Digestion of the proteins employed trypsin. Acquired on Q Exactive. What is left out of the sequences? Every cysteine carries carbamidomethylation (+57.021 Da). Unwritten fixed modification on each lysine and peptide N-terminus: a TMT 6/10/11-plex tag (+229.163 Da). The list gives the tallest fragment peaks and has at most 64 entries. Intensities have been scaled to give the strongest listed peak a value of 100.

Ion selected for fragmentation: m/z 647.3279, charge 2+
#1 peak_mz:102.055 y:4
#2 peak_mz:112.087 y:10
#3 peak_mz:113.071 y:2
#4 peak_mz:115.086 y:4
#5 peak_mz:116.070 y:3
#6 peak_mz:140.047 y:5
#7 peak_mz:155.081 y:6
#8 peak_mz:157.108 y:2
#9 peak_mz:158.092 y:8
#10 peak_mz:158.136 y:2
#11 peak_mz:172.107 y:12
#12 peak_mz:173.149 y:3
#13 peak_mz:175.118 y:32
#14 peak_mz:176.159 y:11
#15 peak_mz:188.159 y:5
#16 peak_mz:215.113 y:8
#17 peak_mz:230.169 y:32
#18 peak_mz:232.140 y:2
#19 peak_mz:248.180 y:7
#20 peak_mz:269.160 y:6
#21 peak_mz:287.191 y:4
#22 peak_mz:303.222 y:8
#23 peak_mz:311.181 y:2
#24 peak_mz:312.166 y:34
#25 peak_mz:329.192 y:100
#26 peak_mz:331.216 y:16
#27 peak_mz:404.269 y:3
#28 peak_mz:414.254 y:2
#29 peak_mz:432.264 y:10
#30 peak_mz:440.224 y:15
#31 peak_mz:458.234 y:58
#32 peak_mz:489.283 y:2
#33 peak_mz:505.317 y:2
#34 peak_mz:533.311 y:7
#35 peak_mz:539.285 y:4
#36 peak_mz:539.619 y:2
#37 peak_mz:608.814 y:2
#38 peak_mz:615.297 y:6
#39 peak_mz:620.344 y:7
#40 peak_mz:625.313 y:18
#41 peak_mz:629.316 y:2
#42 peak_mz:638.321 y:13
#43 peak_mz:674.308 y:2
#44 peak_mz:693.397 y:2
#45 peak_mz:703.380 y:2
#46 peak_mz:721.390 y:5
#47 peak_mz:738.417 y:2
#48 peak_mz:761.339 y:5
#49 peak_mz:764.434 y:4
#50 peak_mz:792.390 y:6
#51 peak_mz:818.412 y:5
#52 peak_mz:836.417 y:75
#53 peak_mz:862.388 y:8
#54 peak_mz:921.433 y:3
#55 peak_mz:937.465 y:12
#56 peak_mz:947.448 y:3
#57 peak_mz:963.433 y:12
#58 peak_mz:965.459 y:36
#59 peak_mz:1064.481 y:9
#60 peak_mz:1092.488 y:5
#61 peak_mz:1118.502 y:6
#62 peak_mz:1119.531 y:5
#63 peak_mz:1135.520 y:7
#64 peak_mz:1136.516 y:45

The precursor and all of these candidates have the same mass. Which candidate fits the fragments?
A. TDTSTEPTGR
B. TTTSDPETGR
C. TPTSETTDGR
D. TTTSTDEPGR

D, peptide TTTSTDEPGR.

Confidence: almost certain
Assignments: 102.055 -> imm E | 112.087 -> imm R-NH3 | 155.081 -> internal PG | 157.108 -> y1-H2O | 158.092 -> y1-NH3 | 175.118 -> y1 | 215.113 -> y2-NH3 | 230.169 -> cleaved tag | 232.140 -> y2 | 303.222 -> a1 | 311.181 -> y3-H2O | 312.166 -> y3-NH3 | 329.192 -> y3 | 331.216 -> b1 | 404.269 -> a2 | 414.254 -> b2-H2O | 432.264 -> b2 | 440.224 -> y4-H2O | 458.234 -> y4 | 505.317 -> a3 | 533.311 -> b3 | 620.344 -> b4 | 638.321 -> precursor-H2O²⁺ | 674.308 -> y6 | 693.397 -> a5 | 703.380 -> b5-H2O | 721.390 -> b5 | 761.339 -> y7 | 818.412 -> b6-H2O | 836.417 -> b6 | 862.388 -> y8 | 937.465 -> a7 | 947.448 -> b7-H2O | 963.433 -> y9 | 965.459 -> b7 | 1119.531 -> b9